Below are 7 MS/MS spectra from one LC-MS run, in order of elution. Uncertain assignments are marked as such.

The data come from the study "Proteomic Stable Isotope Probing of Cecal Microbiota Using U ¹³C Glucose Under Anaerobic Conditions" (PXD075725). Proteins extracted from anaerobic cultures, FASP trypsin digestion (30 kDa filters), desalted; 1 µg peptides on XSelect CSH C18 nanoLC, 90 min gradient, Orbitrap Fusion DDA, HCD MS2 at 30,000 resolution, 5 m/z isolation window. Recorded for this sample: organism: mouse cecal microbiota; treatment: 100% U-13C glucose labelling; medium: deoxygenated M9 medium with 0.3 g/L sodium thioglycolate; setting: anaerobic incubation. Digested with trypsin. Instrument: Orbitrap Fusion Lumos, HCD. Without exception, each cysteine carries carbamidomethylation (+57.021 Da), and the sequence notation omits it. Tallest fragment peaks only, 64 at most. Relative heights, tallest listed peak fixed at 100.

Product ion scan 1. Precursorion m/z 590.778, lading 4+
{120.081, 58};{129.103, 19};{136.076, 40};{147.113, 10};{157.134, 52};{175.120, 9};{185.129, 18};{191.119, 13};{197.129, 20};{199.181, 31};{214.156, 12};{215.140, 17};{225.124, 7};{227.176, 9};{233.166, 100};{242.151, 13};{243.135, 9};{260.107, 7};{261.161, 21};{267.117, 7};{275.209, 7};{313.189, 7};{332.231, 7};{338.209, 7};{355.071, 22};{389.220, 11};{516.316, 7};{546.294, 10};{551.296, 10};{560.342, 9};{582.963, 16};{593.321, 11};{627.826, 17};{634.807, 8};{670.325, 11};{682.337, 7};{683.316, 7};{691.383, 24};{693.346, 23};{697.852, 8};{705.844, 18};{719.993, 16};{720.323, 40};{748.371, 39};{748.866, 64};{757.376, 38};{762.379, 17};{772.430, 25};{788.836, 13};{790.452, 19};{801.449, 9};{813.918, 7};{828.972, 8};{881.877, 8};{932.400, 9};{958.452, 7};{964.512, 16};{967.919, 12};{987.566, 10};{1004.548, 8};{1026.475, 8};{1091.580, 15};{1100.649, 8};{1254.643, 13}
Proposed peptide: ALQLATWHNDHDEFMNYVR - 0.99
Ion assignments:
{120.081, 58} immonium F;{129.103, 19} ?;{136.076, 40} immonium Y;{147.113, 10} ?;{157.134, 52} a_2;{175.120, 9} y_1;{185.129, 18} b_2;{191.119, 13} ?;{197.129, 20} ?;{199.181, 31} ?;{214.156, 12} ?;{215.140, 17} ?;{225.124, 7} ?;{227.176, 9} ?;{233.166, 100} ?;{242.151, 13} ?;{243.135, 9} ?;{260.107, 7} ?;{261.161, 21} ?;{267.117, 7} ?;{275.209, 7} ?;{313.189, 7} b_3;{332.231, 7} ?;{338.209, 7} ?;{355.071, 22} ?;{389.220, 11} ?;{516.316, 7} ?;{546.294, 10} ?;{551.296, 10} y_4;{560.342, 9} ?;{582.963, 16} ?;{593.321, 11} ?;{627.826, 17} ?;{634.807, 8} ?;{670.325, 11} ?;{682.337, 7} y_5;{683.316, 7} y_16^3;{691.383, 24} ?;{693.346, 23} ?;{697.852, 8} ?;{705.844, 18} ?;{719.993, 16} ?;{720.323, 40} ?;{748.371, 39} ?;{748.866, 64} ?;{757.376, 38} ?;{762.379, 17} ?;{772.430, 25} ?;{788.836, 13} y_12^2;{790.452, 19} ?;{801.449, 9} ?;{813.918, 7} ?;{828.972, 8} ?;{881.877, 8} y_13^2;{932.400, 9} y_14^2;{958.452, 7} y_7;{964.512, 16} ?;{967.919, 12} y_15^2;{987.566, 10} ?;{1004.548, 8} ?;{1026.475, 8} ?;{1091.580, 15} ?;{1100.649, 8} ?;{1254.643, 13} ?

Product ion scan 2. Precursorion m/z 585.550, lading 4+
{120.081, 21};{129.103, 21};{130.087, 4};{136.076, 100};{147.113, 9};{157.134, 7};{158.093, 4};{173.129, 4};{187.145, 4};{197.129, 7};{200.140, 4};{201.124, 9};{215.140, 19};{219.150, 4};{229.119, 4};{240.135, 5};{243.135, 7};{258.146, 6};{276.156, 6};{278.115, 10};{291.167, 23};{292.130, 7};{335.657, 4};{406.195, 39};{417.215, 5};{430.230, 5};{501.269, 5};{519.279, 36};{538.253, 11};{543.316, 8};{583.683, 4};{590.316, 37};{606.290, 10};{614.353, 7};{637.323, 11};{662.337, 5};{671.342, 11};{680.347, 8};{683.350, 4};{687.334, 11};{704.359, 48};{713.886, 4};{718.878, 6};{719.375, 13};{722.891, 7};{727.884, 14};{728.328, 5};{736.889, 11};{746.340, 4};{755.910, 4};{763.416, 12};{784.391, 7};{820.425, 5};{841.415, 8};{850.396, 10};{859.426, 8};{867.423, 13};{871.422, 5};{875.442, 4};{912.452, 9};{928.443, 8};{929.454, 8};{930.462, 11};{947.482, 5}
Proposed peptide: EIEKMDIAKAETLYNAIDGSK - 0.99
Ion assignments:
{120.081, 21} ?;{129.103, 21} y_1-H2O;{130.087, 4} y_1-NH3;{136.076, 100} immonium Y;{147.113, 9} y_1;{157.134, 7} ?;{158.093, 4} ?;{173.129, 4} ?;{187.145, 4} ?;{197.129, 7} ?;{200.140, 4} internal AK;{201.124, 9} internal DI-CO;{215.140, 19} a_2;{219.150, 4} ?;{229.119, 4} internal DI;{240.135, 5} internal EK-H2O;{243.135, 7} b_2;{258.146, 6} internal EK;{276.156, 6} ?;{278.115, 10} internal YN;{291.167, 23} y_3;{292.130, 7} ?;{335.657, 4} ?;{406.195, 39} y_4;{417.215, 5} ?;{430.230, 5} internal KAET;{501.269, 5} y_5-H2O;{519.279, 36} y_5;{538.253, 11} ?;{543.316, 8} ?;{583.683, 4} ?;{590.316, 37} y_6;{606.290, 10} ?;{614.353, 7} ?;{637.323, 11} ?;{662.337, 5} ?;{671.342, 11} b_12-H2O^2;{680.347, 8} b_12^2;{683.350, 4} ?;{687.334, 11} y_7-NH3;{704.359, 48} y_7;{713.886, 4} ?;{718.878, 6} ?;{719.375, 13} ?;{722.891, 7} ?;{727.884, 14} b_13-H2O^2;{728.328, 5} b_6-H2O;{736.889, 11} b_13^2;{746.340, 4} b_6;{755.910, 4} ?;{763.416, 12} ?;{784.391, 7} ?;{820.425, 5} ?;{841.415, 8} b_7-H2O;{850.396, 10} y_8-NH3;{859.426, 8} b_7;{867.423, 13} y_8;{871.422, 5} ?;{875.442, 4} b_15^2;{912.452, 9} b_8-H2O;{928.443, 8} ?;{929.454, 8} ?;{930.462, 11} b_8;{947.482, 5} ?

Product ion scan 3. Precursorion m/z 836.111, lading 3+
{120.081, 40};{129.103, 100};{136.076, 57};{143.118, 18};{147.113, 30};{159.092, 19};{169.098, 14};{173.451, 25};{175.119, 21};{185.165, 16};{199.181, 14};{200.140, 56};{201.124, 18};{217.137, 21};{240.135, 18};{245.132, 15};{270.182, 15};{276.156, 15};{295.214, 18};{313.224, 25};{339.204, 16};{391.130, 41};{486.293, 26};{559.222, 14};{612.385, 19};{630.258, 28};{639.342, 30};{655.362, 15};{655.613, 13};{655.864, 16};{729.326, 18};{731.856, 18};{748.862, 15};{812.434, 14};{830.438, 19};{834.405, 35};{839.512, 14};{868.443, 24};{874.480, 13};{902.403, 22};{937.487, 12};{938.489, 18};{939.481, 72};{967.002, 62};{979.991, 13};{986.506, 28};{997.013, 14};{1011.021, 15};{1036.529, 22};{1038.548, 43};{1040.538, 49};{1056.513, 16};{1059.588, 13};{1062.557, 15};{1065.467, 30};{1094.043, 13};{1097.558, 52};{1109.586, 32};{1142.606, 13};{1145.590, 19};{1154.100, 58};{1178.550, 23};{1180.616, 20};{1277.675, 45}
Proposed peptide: AKLNFGGVEETVITREEFPLEK - 0.90
Ion assignments:
{120.081, 40} immonium F;{129.103, 100} y_1-H2O;{136.076, 57} ?;{143.118, 18} ?;{147.113, 30} y_1;{159.092, 19} ?;{169.098, 14} ?;{173.451, 25} ?;{175.119, 21} ?;{185.165, 16} ?;{199.181, 14} ?;{200.140, 56} b_2;{201.124, 18} ?;{217.137, 21} ?;{240.135, 18} ?;{245.132, 15} ?;{270.182, 15} ?;{276.156, 15} y_2;{295.214, 18} b_3-H2O;{313.224, 25} b_3;{339.204, 16} ?;{391.130, 41} ?;{486.293, 26} y_4;{559.222, 14} ?;{612.385, 19} ?;{630.258, 28} ?;{639.342, 30} ?;{655.362, 15} ?;{655.613, 13} ?;{655.864, 16} ?;{729.326, 18} ?;{731.856, 18} ?;{748.862, 15} ?;{812.434, 14} y_21^3;{830.438, 19} parent-NH3^3;{834.405, 35} ?;{839.512, 14} ?;{868.443, 24} ?;{874.480, 13} ?;{902.403, 22} ?;{937.487, 12} b_17^2;{938.489, 18} y_16^2;{939.481, 72} ?;{967.002, 62} y_17^2;{979.991, 13} ?;{986.506, 28} ?;{997.013, 14} ?;{1011.021, 15} b_18^2;{1036.529, 22} ?;{1038.548, 43} ?;{1040.538, 49} y_18^2;{1056.513, 16} ?;{1059.588, 13} ?;{1062.557, 15} ?;{1065.467, 30} ?;{1094.043, 13} ?;{1097.558, 52} y_19^2;{1109.586, 32} ?;{1142.606, 13} ?;{1145.590, 19} y_20-NH3^2;{1154.100, 58} y_20^2;{1178.550, 23} ?;{1180.616, 20} b_21^2;{1277.675, 45} ?

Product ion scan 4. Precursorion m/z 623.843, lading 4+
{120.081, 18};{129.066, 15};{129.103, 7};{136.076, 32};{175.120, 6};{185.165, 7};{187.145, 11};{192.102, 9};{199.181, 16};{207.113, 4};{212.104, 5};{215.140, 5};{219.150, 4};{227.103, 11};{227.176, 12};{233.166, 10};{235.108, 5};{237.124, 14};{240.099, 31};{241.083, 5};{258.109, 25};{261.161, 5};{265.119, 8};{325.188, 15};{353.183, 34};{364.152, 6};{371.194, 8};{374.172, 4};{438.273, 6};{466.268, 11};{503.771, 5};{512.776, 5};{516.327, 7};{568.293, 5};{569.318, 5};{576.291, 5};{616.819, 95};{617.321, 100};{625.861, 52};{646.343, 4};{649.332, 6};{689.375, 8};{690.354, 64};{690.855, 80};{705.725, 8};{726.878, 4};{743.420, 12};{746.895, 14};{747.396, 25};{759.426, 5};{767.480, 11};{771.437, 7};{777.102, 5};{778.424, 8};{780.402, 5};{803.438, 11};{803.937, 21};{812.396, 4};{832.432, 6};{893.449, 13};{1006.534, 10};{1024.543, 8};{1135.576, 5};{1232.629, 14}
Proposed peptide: YTLGSVLNHVALHQTVIGLEAEK - 0.60
Ion assignments:
{120.081, 18} ?;{129.066, 15} ?;{129.103, 7} y_1-H2O;{136.076, 32} immonium Y;{175.120, 6} ?;{185.165, 7} ?;{187.145, 11} ?;{192.102, 9} ?;{199.181, 16} ?;{207.113, 4} ?;{212.104, 5} ?;{215.140, 5} ?;{219.150, 4} ?;{227.103, 11} ?;{227.176, 12} ?;{233.166, 10} ?;{235.108, 5} ?;{237.124, 14} a_2;{240.099, 31} ?;{241.083, 5} ?;{258.109, 25} ?;{261.161, 5} ?;{265.119, 8} b_2;{325.188, 15} ?;{353.183, 34} ?;{364.152, 6} ?;{371.194, 8} ?;{374.172, 4} ?;{438.273, 6} ?;{466.268, 11} ?;{503.771, 5} ?;{512.776, 5} ?;{516.327, 7} ?;{568.293, 5} ?;{569.318, 5} ?;{576.291, 5} ?;{616.819, 95} ?;{617.321, 100} ?;{625.861, 52} ?;{646.343, 4} y_6;{649.332, 6} ?;{689.375, 8} ?;{690.354, 64} ?;{690.855, 80} ?;{705.725, 8} y_20^3;{726.878, 4} ?;{743.420, 12} y_21^3;{746.895, 14} ?;{747.396, 25} ?;{759.426, 5} y_7;{767.480, 11} ?;{771.437, 7} ?;{777.102, 5} y_22^3;{778.424, 8} ?;{780.402, 5} ?;{803.438, 11} ?;{803.937, 21} ?;{812.396, 4} ?;{832.432, 6} ?;{893.449, 13} ?;{1006.534, 10} ?;{1024.543, 8} ?;{1135.576, 5} ?;{1232.629, 14} ?

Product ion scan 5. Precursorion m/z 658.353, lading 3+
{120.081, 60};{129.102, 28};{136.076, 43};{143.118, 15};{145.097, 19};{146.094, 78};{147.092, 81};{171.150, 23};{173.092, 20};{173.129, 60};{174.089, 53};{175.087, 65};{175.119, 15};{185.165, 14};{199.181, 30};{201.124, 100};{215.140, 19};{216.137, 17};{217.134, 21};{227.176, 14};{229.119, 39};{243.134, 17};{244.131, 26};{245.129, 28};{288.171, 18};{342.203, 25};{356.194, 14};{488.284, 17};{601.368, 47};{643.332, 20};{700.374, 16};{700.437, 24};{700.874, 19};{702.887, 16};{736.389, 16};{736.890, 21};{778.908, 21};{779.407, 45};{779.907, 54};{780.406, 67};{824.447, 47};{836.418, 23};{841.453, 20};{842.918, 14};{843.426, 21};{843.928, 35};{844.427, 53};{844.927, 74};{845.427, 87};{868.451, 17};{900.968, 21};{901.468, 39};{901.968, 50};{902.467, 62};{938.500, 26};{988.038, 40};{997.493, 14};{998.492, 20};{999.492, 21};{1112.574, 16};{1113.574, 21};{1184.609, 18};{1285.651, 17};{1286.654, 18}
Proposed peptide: GLNALEANGFTNAVIEALR - 0.90
Ion assignments:
{120.081, 60} immonium F;{129.102, 28} ?;{136.076, 43} ?;{143.118, 15} a_2;{145.097, 19} ?;{146.094, 78} ?;{147.092, 81} ?;{171.150, 23} ?;{173.092, 20} ?;{173.129, 60} ?;{174.089, 53} ?;{175.087, 65} ?;{175.119, 15} y_1;{185.165, 14} ?;{199.181, 30} ?;{201.124, 100} ?;{215.140, 19} ?;{216.137, 17} ?;{217.134, 21} ?;{227.176, 14} ?;{229.119, 39} ?;{243.134, 17} ?;{244.131, 26} ?;{245.129, 28} ?;{288.171, 18} ?;{342.203, 25} ?;{356.194, 14} b_4;{488.284, 17} y_4;{601.368, 47} y_5;{643.332, 20} ?;{700.374, 16} ?;{700.437, 24} y_6;{700.874, 19} ?;{702.887, 16} ?;{736.389, 16} ?;{736.890, 21} ?;{778.908, 21} ?;{779.407, 45} ?;{779.907, 54} ?;{780.406, 67} ?;{824.447, 47} ?;{836.418, 23} ?;{841.453, 20} ?;{842.918, 14} ?;{843.426, 21} ?;{843.928, 35} ?;{844.427, 53} ?;{844.927, 74} ?;{845.427, 87} ?;{868.451, 17} ?;{900.968, 21} ?;{901.468, 39} ?;{901.968, 50} y_17^2;{902.467, 62} y_17^2 13C;{938.500, 26} ?;{988.038, 40} ?;{997.493, 14} ?;{998.492, 20} ?;{999.492, 21} ?;{1112.574, 16} ?;{1113.574, 21} ?;{1184.609, 18} ?;{1285.651, 17} ?;{1286.654, 18} ?

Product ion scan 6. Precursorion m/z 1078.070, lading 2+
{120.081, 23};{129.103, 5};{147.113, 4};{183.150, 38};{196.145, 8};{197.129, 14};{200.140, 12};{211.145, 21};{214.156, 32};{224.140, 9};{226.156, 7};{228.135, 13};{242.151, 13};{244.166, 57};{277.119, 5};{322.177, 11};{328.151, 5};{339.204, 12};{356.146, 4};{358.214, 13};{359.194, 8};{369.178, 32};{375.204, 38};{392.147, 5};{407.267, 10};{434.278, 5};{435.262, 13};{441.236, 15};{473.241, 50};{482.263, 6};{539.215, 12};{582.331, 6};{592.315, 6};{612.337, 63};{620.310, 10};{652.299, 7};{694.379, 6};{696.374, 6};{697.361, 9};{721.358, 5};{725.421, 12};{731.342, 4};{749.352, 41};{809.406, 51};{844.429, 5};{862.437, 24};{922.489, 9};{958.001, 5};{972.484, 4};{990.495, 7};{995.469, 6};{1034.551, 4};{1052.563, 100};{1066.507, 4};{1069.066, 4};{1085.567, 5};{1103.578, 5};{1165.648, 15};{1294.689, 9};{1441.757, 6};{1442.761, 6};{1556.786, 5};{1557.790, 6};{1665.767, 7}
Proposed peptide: QLPIFDFEIPTELPGVDPK - 0.99
Ion assignments:
{120.081, 23} immonium F;{129.103, 5} y_1-H2O;{147.113, 4} y_1;{183.150, 38} internal LP-CO;{196.145, 8} ?;{197.129, 14} ?;{200.140, 12} ?;{211.145, 21} internal LP;{214.156, 32} a_2;{224.140, 9} b_2-H2O;{226.156, 7} y_2-H2O;{228.135, 13} ?;{242.151, 13} b_2;{244.166, 57} y_2;{277.119, 5} internal FE;{322.177, 11} b_3-NH3;{328.151, 5} internal PTE;{339.204, 12} b_3;{356.146, 4} ?;{358.214, 13} internal PIF;{359.194, 8} y_3;{369.178, 32} internal PGVD;{375.204, 38} ?;{392.147, 5} internal DFE;{407.267, 10} ?;{434.278, 5} b_4-H2O;{435.262, 13} b_4-NH3;{441.236, 15} y_4-NH3;{473.241, 50} internal PIFD;{482.263, 6} ?;{539.215, 12} internal FDFE;{582.331, 6} b_5-NH3;{592.315, 6} ?;{612.337, 63} y_6;{620.310, 10} internal PIFDF;{652.299, 7} ?;{694.379, 6} ?;{696.374, 6} b_6-H2O;{697.361, 9} b_6-NH3;{721.358, 5} ?;{725.421, 12} y_7;{731.342, 4} ?;{749.352, 41} internal PIFDFE;{809.406, 51} ?;{844.429, 5} b_7-NH3;{862.437, 24} ?;{922.489, 9} ?;{958.001, 5} ?;{972.484, 4} b_8-H2O;{990.495, 7} b_8;{995.469, 6} ?;{1034.551, 4} y_10-H2O;{1052.563, 100} y_10;{1066.507, 4} ?;{1069.066, 4} parent-H2O^2;{1085.567, 5} b_9-H2O;{1103.578, 5} b_9;{1165.648, 15} y_11;{1294.689, 9} y_12;{1441.757, 6} y_13;{1442.761, 6} y_13 13C;{1556.786, 5} y_14;{1557.790, 6} y_14 13C;{1665.767, 7} ?

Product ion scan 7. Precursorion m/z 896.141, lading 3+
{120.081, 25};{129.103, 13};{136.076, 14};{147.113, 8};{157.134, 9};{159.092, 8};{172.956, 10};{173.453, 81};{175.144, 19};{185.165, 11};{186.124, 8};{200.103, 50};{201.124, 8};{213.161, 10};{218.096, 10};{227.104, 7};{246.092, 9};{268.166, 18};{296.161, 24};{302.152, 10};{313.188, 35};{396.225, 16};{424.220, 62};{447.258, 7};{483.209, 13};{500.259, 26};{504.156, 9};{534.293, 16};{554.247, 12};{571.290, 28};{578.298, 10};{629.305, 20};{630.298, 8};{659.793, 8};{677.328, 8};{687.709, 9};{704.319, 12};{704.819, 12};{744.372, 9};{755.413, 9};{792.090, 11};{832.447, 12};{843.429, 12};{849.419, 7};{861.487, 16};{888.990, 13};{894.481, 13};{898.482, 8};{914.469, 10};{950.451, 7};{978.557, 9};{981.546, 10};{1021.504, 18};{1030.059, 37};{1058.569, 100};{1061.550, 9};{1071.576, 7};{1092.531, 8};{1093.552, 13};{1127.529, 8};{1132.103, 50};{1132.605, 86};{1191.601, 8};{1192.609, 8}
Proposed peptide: (pyro)-QLAQFGPNALTDQIIDKYAQEVLK - 0.90
Ion assignments:
{120.081, 25} immonium F;{129.103, 13} y_1-H2O;{136.076, 14} immonium Y;{147.113, 8} y_1;{157.134, 9} ?;{159.092, 8} ?;{172.956, 10} ?;{173.453, 81} ?;{175.144, 19} ?;{185.165, 11} ?;{186.124, 8} ?;{200.103, 50} ?;{201.124, 8} ?;{213.161, 10} ?;{218.096, 10} ?;{227.104, 7} ?;{246.092, 9} ?;{268.166, 18} a_3;{296.161, 24} b_3;{302.152, 10} internal FGP;{313.188, 35} internal LAQ;{396.225, 16} a_4;{424.220, 62} b_4;{447.258, 7} ?;{483.209, 13} ?;{500.259, 26} ?;{504.156, 9} ?;{534.293, 16} ?;{554.247, 12} ?;{571.290, 28} b_5;{578.298, 10} ?;{629.305, 20} ?;{630.298, 8} ?;{659.793, 8} ?;{677.328, 8} ?;{687.709, 9} ?;{704.319, 12} ?;{704.819, 12} ?;{744.372, 9} ?;{755.413, 9} ?;{792.090, 11} ?;{832.447, 12} y_14^2;{843.429, 12} ?;{849.419, 7} ?;{861.487, 16} ?;{888.990, 13} y_15^2;{894.481, 13} ?;{898.482, 8} ?;{914.469, 10} ?;{950.451, 7} ?;{978.557, 9} y_8;{981.546, 10} ?;{1021.504, 18} ?;{1030.059, 37} y_18^2;{1058.569, 100} y_19^2;{1061.550, 9} ?;{1071.576, 7} ?;{1092.531, 8} ?;{1093.552, 13} ?;{1127.529, 8} ?;{1132.103, 50} y_20^2;{1132.605, 86} y_20^2 13C;{1191.601, 8} ?;{1192.609, 8} ?